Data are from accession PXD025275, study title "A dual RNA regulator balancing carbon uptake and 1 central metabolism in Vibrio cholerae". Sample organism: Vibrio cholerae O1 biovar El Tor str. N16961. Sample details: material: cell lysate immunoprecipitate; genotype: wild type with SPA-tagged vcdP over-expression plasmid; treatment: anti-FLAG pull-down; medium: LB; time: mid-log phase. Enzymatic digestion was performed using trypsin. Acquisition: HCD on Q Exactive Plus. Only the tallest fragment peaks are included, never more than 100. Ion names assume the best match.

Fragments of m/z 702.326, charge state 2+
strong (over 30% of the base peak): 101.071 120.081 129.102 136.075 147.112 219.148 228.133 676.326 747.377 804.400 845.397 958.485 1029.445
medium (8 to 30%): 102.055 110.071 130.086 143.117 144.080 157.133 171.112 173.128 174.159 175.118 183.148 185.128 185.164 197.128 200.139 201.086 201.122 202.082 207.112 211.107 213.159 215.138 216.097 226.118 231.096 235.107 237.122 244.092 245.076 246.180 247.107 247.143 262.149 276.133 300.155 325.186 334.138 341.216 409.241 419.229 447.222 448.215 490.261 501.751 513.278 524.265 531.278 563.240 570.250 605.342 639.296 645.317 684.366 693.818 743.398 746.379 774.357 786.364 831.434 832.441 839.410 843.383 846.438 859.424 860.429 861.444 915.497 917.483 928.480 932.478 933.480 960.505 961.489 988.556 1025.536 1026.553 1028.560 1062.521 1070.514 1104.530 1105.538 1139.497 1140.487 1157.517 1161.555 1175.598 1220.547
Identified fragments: y1 (147.112), y2 (246.180), y3 (409.241), y4 (524.265), y5 (639.296), y6 (786.364), y7 (843.383), y9 (1029.445), y10 (1157.517), b2 (247.143), y1-H2O (129.102), y1-NH3 (130.086), y10-H2O (1139.497), y10-NH3 (1140.487), y10-H2O++ (570.250), a2 (219.148), p-NH3++ (693.818), int. GEG (244.092), int. EGF (334.138), Imm-Q (101.071), Imm-E (102.055), Imm-F (120.081), Imm-Y (136.075)
Best match: VFQGEGFDDYVK (confident)
Calculated monoisotopic mass: 1402.6405 Da | Matched intensity: 32% | Cleavages seen: 9 of 11 | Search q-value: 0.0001 | Protein: Ribosomal RNA large subunit methyltransferase E (rlmE, Q9KU87) | Protein positions: 165-176 | Organism: Vibrio cholerae | Measured neutral mass: 1402.637 Da